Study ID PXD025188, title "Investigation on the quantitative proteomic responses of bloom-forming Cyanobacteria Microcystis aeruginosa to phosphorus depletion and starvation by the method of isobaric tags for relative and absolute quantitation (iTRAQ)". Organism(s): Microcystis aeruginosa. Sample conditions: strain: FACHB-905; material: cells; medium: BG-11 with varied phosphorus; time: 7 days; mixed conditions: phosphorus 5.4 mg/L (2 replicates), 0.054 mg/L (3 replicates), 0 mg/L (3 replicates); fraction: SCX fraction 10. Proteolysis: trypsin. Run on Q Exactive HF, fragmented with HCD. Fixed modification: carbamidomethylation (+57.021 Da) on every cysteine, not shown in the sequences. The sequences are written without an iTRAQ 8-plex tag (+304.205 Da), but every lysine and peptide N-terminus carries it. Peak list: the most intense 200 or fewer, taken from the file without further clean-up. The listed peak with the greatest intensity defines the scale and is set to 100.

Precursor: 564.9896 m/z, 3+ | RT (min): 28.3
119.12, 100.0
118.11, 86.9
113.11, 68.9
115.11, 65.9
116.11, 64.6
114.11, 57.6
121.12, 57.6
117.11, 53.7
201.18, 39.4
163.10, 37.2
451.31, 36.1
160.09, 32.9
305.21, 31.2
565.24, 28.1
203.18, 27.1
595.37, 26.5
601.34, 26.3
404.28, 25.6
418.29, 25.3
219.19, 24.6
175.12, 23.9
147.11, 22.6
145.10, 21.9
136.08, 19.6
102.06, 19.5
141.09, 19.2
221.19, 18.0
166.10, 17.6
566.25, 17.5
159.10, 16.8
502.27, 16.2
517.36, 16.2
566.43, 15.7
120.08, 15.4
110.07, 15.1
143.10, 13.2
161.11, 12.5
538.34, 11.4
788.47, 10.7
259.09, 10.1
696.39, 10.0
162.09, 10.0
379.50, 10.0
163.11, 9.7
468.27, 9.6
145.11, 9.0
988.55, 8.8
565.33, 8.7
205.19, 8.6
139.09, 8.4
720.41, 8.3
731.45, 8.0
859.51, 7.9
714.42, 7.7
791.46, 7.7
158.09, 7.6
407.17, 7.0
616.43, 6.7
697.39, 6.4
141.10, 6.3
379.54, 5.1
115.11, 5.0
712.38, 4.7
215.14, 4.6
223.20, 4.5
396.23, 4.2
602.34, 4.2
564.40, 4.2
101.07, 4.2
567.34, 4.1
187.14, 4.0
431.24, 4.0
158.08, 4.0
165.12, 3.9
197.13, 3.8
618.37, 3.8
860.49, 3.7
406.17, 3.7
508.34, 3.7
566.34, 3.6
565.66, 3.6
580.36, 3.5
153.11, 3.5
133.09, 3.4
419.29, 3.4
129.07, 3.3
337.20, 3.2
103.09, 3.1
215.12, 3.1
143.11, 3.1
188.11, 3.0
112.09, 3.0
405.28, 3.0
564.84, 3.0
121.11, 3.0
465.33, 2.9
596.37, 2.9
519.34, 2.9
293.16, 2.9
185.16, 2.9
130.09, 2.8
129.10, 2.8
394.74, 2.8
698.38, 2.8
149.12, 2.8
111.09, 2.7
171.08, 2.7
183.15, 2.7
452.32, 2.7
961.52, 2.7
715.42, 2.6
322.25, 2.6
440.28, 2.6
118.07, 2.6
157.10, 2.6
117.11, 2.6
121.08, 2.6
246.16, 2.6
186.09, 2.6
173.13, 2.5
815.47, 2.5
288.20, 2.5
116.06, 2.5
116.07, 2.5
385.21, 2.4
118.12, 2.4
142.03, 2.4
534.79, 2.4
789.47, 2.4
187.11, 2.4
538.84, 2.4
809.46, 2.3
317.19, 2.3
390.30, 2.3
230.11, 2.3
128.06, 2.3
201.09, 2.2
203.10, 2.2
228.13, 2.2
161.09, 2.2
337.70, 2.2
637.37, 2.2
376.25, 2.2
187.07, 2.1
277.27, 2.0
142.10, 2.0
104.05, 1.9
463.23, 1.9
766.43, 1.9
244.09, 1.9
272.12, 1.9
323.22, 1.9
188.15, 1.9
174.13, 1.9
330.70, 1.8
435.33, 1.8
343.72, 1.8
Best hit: ITSNASTIVANAAR, very strong
PTMs: only the fixed ones; Calculated mass: 1691.9473 Da; Mass error: -0.2 ppm; Backbone bonds with an ion: 12 of 13; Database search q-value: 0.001; Species: Microcystis aeruginosa; Precursor neutral mass: 1691.947 Da; Stretches of unproven order: S3-N4
Assignments:
112.09: imm. R-NH3
113.11: reporter
114.11: reporter
115.11: reporter
115.11: reporter
116.11: reporter
117.11: reporter
117.11: reporter
118.11: reporter
118.12: reporter
119.12: reporter
121.11: reporter
121.12: reporter
158.09: y1-NH3+
175.12: y1+
246.16: y2+
317.19: y3+
390.30: a1+
418.29: b1+
419.29: b1+ 13C
431.24: y4+
502.27: y5+
519.34: b2+
601.34: y6+
602.34: y6+ 13C
714.42: y7+
715.42: y7+ 13C
720.41: b4+
791.46: b5+
815.47: y8+
961.52: b7-H2O+